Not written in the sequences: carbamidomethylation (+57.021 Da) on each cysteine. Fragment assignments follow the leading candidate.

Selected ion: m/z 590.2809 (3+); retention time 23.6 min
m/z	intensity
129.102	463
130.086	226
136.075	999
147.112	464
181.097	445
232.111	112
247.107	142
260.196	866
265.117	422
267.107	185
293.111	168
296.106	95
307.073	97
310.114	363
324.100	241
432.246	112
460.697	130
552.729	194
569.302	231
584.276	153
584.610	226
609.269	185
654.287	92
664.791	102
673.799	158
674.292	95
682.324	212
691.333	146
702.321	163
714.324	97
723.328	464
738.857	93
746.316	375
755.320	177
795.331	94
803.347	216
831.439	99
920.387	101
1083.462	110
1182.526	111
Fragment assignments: 147.112 = y1; 260.196 = y2; 432.246 = y4; 569.302 = y5; 831.439 = y7; 682.324 = y11++; 738.857 = y12++; 293.111 = b2; 755.320 = b12++; 129.102 = y1-H2O; 130.086 = y1-NH3; 673.799 = y11-NH3++; 654.287 = b5-H2O; 920.387 = b7-H2O; 460.697 = b7-H2O++; 1083.462 = b8-H2O; 1182.526 = b9-H2O; 746.316 = b12-H2O++; 265.117 = a2; 584.276 = precursor-H2O+++; 584.610 = precursor-NH3+++; 267.107 = internal HE; 310.114 = internal HGD; 136.075 = imm(Y)
Leading candidate: EYIHEHEYVHGDIK
Certainty: very high
From protein: Serine/threonine-protein kinase VRK1 (VRK1, Q99986) | Order not fixed by the main ion series: E1-Y2, H4-E7, Y8-V9, G11-D12

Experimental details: Biological source: Homo sapiens. Conditions of this sample: strain: K562; treatment: none (nuclear proteome); extract: nuclear extract, FASP digest; method: label-free, SAX fractionation; fraction: SAX pH 5. Precursors were fragmented using HCD.